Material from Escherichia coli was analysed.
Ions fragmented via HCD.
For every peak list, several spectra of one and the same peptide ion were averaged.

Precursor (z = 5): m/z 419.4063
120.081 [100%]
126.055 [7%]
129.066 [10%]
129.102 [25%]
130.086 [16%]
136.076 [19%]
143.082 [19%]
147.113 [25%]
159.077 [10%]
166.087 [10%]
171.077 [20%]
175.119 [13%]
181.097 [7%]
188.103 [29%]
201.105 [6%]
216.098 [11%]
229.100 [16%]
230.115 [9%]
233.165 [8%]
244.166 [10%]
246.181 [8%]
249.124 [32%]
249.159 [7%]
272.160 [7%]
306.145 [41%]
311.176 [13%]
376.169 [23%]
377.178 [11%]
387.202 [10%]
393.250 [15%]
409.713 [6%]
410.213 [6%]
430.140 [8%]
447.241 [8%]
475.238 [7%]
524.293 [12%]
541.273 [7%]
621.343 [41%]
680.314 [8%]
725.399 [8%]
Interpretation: FITGAFPGC(cam)DIHVHHQEK
Certainty: uncertain, 60%
Close rivals: none
Fragment ions: immonium F (120.081) | y1-H2O+ (129.102) | y1-NH3+ (130.086) | y1+ (147.113) | y4+++ (181.097) | int(TGA) (230.115) | a2+ (233.165) | int(ITG) (272.160) | int(TGAF) (377.178) | y3-NH3+ (387.202) | int(PGC(cam)D) (430.140) | y4+ (541.273) | y11++ (680.314)